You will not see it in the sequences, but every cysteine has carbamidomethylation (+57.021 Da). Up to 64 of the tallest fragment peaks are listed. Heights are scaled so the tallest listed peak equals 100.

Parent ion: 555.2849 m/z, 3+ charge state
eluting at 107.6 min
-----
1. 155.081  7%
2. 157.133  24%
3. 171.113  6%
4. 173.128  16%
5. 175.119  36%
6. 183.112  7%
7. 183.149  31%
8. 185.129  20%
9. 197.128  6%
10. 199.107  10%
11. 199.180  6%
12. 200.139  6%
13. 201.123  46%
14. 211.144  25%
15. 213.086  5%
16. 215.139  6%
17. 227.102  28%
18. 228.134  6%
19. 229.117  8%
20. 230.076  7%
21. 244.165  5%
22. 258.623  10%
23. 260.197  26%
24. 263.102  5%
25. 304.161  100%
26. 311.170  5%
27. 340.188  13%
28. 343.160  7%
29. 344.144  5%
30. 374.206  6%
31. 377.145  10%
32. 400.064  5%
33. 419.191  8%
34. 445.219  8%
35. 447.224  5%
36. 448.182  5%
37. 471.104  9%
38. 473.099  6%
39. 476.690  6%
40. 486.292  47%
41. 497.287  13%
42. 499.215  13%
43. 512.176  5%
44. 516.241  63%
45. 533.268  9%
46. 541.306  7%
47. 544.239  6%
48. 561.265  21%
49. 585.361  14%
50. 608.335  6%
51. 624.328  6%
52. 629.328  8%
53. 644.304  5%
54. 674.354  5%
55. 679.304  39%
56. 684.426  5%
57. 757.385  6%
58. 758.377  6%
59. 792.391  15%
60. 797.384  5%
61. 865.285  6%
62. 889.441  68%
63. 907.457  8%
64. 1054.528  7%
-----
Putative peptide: IAFDNLTPLYPDER
Assignment confidence: 90%
Alternative assignments: n/a
Chemical formula: C76H114N18O24; Share of listed intensity explained: 64%; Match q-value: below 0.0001; Source protein: Transcription termination factor Rho (rho, Q5LLM8); Protein positions: 136-149; Precursor neutral mass: 1662.833 Da; Stretches of unproven order: I1-A2, F3-D4
Fragment assignments:
-----
1. 155.081  7% ?
2. 157.133  24% a2
3. 171.113  6% int(TP-CO)
4. 173.128  16% ?
5. 175.119  36% y1
6. 183.112  7% ?
7. 183.149  31% int(PL-CO)
8. 185.129  20% b2
9. 197.128  6% int(LT-H2O)
10. 199.107  10% int(TP)
11. 199.180  6% ?
12. 200.139  6% int(NL-CO)
13. 201.123  46% ?
14. 211.144  25% int(PL)
15. 213.086  5% int(PD)
16. 215.139  6% int(LT)
17. 227.102  28% ?
18. 228.134  6% int(NL)
19. 229.117  8% ?
20. 230.076  7% int(DN)
21. 244.165  5% ?
22. 258.623  10% y4++
23. 260.197  26% ?
24. 263.102  5% int(FD)
25. 304.161  100% y2
26. 311.170  5% ?
27. 340.188  13% ?
28. 343.160  7% int(DNL)
29. 344.144  5% ?
30. 374.206  6% int(PLY)
31. 377.145  10% int(FDN)
32. 400.064  5% ?
33. 419.191  8% y3
34. 445.219  8% y7++
35. 447.224  5% b4
36. 448.182  5% int(AFDN)
37. 471.104  9% ?
38. 473.099  6% ?
39. 476.690  6% ?
40. 486.292  47% ?
41. 497.287  13% ?
42. 499.215  13% y4-NH3
43. 512.176  5% ?
44. 516.241  63% y4
45. 533.268  9% a5
46. 541.306  7% ?
47. 544.239  6% b5-NH3
48. 561.265  21% b5
49. 585.361  14% ?
50. 608.335  6% ?
51. 624.328  6% ?
52. 629.328  8% ?
53. 644.304  5% ?
54. 674.354  5% b6
55. 679.304  39% y5
56. 684.426  5% ?
57. 757.385  6% b7-H2O
58. 758.377  6% b7-NH3
59. 792.391  15% y6
60. 797.384  5% ?
61. 865.285  6% ?
62. 889.441  68% y7
63. 907.457  8% ?
64. 1054.528  7% ?
-----

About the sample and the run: Species in the dataset: Alteromonas macleodii and Ruegeria pomeroyi DSS-3. Protein extracts, tryptic digest; trap and C18 Reprosil-Gold nanoLC column, 190 min formic acid/acetonitrile gradient; Orbitrap Fusion, orbitrap MS1 at 240000 resolution, data-dependent ion-trap MS/MS, label-free. The proteins had been digested by trypsin. These spectra were measured on Orbitrap Fusion.